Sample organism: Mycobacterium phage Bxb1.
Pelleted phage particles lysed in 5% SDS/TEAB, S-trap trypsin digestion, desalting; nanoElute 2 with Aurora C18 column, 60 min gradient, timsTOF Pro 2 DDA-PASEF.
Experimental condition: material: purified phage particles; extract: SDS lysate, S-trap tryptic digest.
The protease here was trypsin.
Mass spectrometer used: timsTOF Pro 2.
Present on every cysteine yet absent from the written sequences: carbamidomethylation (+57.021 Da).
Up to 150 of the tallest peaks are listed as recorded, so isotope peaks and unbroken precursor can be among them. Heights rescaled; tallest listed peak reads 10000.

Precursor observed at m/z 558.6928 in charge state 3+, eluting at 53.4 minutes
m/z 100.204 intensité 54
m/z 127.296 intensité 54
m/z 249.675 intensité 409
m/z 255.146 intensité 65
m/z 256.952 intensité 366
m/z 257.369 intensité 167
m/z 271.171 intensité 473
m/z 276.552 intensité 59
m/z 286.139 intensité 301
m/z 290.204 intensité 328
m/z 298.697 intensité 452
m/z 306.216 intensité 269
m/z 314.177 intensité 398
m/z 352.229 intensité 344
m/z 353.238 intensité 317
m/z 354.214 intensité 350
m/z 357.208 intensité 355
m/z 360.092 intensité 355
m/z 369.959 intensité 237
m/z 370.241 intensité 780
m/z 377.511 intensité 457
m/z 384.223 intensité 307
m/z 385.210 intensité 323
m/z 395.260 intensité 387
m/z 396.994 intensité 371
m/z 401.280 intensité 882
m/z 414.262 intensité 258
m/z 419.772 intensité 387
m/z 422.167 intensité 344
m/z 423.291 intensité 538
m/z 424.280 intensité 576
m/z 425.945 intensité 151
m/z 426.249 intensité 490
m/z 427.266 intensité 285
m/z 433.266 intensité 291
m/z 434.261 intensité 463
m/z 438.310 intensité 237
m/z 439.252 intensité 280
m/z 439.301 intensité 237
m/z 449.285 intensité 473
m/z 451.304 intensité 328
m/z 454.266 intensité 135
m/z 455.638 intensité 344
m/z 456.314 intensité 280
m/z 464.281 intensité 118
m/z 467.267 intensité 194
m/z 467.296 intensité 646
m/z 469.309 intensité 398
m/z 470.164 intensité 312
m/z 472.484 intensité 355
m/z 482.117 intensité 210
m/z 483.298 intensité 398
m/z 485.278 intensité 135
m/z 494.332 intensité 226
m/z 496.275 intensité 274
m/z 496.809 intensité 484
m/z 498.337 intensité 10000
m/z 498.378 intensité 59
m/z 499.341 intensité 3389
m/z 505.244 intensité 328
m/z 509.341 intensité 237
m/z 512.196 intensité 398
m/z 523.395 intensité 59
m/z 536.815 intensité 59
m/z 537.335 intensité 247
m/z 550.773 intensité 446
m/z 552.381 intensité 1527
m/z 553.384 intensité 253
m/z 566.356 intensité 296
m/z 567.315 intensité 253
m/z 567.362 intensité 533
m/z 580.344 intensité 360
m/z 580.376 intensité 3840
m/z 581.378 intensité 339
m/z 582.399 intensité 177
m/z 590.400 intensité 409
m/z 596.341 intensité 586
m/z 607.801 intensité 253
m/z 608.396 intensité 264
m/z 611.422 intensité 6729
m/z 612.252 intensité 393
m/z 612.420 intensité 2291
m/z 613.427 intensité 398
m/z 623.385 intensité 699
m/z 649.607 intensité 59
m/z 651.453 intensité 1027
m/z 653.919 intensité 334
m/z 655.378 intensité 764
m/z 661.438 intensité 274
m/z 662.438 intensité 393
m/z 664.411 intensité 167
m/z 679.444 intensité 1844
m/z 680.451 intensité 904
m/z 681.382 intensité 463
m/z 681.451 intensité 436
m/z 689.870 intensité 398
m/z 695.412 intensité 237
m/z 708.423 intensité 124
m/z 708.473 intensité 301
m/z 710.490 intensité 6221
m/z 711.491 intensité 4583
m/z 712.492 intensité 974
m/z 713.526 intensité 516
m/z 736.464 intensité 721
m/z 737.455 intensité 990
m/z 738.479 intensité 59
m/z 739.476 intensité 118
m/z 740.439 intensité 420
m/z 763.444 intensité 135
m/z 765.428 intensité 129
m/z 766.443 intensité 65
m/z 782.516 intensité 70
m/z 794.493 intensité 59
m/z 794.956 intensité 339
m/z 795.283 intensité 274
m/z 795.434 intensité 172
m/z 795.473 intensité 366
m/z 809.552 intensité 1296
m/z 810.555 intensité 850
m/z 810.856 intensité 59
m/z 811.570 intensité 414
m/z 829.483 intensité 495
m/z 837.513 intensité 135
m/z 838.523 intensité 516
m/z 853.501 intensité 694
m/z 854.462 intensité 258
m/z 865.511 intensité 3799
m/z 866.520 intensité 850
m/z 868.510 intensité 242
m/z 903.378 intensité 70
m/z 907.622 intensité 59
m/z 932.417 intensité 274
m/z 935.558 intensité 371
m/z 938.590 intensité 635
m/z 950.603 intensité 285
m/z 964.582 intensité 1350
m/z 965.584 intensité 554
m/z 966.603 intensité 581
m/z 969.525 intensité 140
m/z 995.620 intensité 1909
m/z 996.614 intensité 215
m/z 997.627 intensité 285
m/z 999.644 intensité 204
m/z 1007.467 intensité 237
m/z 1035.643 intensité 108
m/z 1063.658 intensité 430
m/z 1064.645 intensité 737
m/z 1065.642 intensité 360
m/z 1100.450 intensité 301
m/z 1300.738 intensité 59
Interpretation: AGKLPIVGEVVLPILR
How sure: confident
Runners-up: nothing close
Modified residues: none | Chemical formula: C79H140N20O19 | Monoisotopic mass: 1673.0604 Da | Bonds covered: 10 of 15 | Protein: Tail terminator (18, Q9B0A3) | Organism: Mycobacterium phage | Precursor neutral mass: 1673.057 Da
Peaks accounted for:
498.337 y4
611.422 y5
710.490 y6
711.491 y6 13C
580.376 b6
865.511 b9
499.341 y4 13C
612.420 y5 13C
995.620 y9
679.444 b7
552.381 a6
964.582 b10
809.552 y7
651.453 a7
712.492 y6 13C2
680.451 b7 13C
401.280 y3
810.555 y7 13C
866.520 b9 13C
370.241 b4
736.464 b8
467.296 b5
938.590 y8
965.584 b10 13C
423.291 int. LPIV
271.171 y2-NH3
449.285 b5-H2O
681.451 b7 13C2
1063.658 b11
249.675 y4++
613.427 y5 13C2
352.229 b4-H2O
581.378 b6 13C
385.210 int. VGEV
286.139 int. VGE
708.473 a8
433.266 b9++
496.275 int. PIVGE
661.438 b7-H2O
306.216 y5++
553.384 a6 13C
439.301 a5
837.513 a9